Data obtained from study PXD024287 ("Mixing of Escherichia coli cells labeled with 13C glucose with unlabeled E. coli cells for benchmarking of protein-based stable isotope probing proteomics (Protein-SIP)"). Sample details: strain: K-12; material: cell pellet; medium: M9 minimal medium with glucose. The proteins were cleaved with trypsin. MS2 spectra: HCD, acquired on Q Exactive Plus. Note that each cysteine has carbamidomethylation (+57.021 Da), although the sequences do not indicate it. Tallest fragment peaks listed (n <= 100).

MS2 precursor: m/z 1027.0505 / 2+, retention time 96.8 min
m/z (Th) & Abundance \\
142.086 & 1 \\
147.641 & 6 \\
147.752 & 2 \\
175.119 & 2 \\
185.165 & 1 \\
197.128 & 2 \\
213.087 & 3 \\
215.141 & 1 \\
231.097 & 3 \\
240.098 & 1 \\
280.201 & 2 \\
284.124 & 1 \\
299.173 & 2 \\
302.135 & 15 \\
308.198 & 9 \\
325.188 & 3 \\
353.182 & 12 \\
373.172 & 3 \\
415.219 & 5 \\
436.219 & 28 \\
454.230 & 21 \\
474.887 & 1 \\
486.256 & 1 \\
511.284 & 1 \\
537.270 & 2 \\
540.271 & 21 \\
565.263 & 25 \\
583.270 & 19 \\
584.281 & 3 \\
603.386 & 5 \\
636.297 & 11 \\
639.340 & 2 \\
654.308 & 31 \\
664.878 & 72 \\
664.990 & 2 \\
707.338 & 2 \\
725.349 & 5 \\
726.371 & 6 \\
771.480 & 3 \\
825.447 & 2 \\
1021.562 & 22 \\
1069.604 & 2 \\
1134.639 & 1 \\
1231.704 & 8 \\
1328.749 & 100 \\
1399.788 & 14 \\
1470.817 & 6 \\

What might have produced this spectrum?
[Gln->pyro-Glu]-QQLTEAAPPLPVVSVPHMR
Est. probability: 0.99

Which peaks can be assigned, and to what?
175.12 → y1+
197.13 → internal-PV
213.09 → internal-TE-H2O
215.14 → internal-LT
231.10 → internal-TE
240.10 → b2+
284.12 → internal-TEA-H2O
302.14 → internal-TEA
308.20 → internal-PPL
325.19 → a3+
353.18 → b3+
373.17 → internal-TEAA
415.22 → internal-LTEA
436.22 → b4-H2O+
454.23 → b4+
511.28 → y9++
540.27 → y4+
565.26 → b5-H2O+
583.27 → b5+
603.39 → internal-PPLPVV
636.30 → b6-H2O+
639.34 → y5+
654.31 → b6+
664.88 → y12++
707.34 → b7-H2O+
725.35 → b7+
726.37 → y6+
825.45 → y7+
1021.56 → y9+
1134.64 → y10+
1231.70 → y11+
1328.75 → y12+
1399.79 → y13+
1470.82 → y14+

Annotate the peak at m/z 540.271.
The peak at m/z 540.271 belongs to y4+, i.e. the last 4 residues (PHMR), charge 1+.

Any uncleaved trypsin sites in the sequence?
None.

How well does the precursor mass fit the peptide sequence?
The calculated value is m/z 1027.0486, and the resulting error is +1.9 ppm.

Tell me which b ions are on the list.
b2, b3, b4, b5, b6 and b7.